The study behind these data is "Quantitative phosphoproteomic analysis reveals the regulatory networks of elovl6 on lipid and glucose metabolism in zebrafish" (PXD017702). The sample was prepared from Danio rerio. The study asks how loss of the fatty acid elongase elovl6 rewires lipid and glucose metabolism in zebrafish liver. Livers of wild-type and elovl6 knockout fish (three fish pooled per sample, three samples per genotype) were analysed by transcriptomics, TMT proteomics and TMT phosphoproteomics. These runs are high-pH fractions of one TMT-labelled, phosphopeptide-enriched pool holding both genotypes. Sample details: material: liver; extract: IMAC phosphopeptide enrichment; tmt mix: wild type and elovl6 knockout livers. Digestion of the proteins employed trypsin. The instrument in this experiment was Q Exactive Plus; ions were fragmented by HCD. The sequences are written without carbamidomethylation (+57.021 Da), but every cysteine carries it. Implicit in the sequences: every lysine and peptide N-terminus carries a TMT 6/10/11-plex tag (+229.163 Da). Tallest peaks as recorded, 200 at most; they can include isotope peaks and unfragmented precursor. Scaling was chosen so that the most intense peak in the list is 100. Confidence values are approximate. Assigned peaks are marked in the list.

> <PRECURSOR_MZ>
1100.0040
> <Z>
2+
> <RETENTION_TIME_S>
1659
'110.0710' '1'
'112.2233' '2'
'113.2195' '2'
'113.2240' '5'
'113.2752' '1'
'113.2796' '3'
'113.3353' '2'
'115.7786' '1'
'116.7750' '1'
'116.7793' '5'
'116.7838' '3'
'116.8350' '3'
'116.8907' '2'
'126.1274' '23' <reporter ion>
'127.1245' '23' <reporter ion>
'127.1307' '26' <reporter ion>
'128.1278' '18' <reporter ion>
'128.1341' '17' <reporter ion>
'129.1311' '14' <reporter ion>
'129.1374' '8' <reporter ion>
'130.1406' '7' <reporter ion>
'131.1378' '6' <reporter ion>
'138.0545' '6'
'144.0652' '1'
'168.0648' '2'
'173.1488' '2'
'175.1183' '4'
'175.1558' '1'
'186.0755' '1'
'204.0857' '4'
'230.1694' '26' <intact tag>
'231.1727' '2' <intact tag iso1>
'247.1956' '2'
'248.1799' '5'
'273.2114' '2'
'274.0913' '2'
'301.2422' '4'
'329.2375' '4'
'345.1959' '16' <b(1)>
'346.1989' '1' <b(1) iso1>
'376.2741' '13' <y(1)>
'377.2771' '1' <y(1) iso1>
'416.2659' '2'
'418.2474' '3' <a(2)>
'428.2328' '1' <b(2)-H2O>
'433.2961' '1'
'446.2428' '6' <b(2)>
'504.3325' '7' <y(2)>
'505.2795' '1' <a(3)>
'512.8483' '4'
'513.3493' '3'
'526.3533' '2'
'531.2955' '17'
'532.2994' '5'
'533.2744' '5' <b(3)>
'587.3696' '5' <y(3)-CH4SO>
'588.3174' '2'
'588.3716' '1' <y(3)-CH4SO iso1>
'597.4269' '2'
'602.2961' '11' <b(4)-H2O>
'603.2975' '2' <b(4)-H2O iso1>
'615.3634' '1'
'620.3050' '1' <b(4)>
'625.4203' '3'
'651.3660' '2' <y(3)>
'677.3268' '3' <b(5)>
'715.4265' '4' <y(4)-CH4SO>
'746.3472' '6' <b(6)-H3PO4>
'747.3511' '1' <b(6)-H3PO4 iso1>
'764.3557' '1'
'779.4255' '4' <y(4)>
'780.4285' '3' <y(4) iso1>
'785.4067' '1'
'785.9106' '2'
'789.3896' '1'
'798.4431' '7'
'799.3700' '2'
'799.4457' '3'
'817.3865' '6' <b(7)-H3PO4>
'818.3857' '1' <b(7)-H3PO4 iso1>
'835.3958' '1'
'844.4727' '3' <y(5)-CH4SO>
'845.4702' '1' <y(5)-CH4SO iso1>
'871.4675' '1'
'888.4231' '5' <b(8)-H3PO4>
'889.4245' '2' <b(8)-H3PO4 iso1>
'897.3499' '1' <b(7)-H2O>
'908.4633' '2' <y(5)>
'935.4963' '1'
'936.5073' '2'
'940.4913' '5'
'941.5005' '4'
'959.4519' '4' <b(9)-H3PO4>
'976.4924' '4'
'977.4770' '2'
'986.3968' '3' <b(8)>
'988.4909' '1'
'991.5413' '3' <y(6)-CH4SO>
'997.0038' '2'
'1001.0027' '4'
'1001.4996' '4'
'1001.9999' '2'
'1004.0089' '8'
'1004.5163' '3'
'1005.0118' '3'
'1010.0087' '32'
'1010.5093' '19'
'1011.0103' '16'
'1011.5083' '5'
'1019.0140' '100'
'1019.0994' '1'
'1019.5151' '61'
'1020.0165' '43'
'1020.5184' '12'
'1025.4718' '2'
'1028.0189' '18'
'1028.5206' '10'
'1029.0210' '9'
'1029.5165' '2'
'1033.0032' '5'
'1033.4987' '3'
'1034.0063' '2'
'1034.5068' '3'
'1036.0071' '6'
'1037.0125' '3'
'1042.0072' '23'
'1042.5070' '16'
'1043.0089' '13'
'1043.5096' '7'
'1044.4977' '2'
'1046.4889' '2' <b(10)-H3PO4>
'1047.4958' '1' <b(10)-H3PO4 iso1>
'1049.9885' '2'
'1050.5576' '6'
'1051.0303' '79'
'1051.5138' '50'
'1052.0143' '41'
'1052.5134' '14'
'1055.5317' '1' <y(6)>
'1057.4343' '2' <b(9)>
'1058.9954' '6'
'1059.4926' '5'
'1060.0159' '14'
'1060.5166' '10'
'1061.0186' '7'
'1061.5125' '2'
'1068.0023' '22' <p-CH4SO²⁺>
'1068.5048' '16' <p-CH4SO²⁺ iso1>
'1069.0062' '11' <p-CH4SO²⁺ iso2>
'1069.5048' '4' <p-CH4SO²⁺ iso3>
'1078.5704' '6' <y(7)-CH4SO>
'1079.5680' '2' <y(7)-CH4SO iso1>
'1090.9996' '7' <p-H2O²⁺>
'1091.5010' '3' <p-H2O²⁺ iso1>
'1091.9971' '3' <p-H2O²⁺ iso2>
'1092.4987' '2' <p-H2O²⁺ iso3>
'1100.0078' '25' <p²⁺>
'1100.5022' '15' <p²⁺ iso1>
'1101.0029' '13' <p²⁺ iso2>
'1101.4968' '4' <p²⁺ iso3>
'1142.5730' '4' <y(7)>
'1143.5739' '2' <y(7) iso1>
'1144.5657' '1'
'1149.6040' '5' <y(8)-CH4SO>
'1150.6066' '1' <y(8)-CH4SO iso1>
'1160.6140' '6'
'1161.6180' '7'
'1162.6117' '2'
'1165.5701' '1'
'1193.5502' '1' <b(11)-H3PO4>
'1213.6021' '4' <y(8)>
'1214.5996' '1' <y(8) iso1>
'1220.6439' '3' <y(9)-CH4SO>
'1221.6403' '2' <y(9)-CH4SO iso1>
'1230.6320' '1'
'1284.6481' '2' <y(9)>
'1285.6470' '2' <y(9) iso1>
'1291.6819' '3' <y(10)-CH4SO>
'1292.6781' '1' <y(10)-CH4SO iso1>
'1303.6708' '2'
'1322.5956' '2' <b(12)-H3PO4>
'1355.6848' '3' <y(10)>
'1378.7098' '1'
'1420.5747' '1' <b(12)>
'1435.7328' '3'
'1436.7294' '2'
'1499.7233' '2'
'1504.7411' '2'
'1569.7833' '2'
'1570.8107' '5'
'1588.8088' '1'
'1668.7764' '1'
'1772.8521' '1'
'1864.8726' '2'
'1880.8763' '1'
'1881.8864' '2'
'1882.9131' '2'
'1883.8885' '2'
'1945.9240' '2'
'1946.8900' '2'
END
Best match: DTSSGS[Phospho]AAASFEQM[Oxidation]QK (favoured) or DTSS[Phospho]GSAAASFEQM[Oxidation]QK (outside chance)
Positional isomers that this scan does not fully resolve.
Measured neutral mass: 2197.993 Da